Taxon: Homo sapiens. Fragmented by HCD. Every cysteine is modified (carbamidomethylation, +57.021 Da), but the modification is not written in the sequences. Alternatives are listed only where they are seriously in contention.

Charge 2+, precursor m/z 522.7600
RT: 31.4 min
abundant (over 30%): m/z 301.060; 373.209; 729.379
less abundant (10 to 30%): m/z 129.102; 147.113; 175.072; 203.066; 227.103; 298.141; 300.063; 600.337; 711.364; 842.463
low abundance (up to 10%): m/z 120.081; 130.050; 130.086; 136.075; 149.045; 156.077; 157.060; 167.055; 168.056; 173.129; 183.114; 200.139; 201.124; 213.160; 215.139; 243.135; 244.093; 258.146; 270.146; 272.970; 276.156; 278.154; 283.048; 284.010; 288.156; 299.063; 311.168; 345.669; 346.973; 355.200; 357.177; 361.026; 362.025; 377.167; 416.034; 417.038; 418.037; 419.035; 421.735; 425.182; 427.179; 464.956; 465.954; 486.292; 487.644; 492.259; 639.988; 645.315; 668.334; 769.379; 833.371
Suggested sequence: DSLENIPEK (0.90)
PTMs: none; Calculated monoisotopic mass: 1043.5135 Da; Precursor error: -7.7 ppm; Intensity explained: 65%; Backbone bonds with an ion: 7 of 8; Precursor neutral mass: 1043.505 Da; Order taken from the database: D1-S2
Fragment annotation: 129.102 -> y1-H2O; 130.086 -> y1-NH3; 147.113 -> y1; 173.129 -> SL-CO internal; 175.072 -> a2; 183.114 -> SL-H2O internal; 201.124 -> SL internal; 203.066 -> b2; 215.139 -> LE-CO internal; 227.103 -> PE internal; 243.135 -> LE internal; 244.093 -> EN internal; 258.146 -> y2-H2O; 276.156 -> y2; 288.156 -> a3; 298.141 -> b3-H2O; 355.200 -> y3-H2O; 357.177 -> LEN internal; 373.209 -> y3; 421.735 -> y7 2+; 427.179 -> b4-H2O; 486.292 -> y4; 600.337 -> y5; 711.364 -> y6-H2O; 729.379 -> y6; 769.379 -> b7; 842.463 -> y7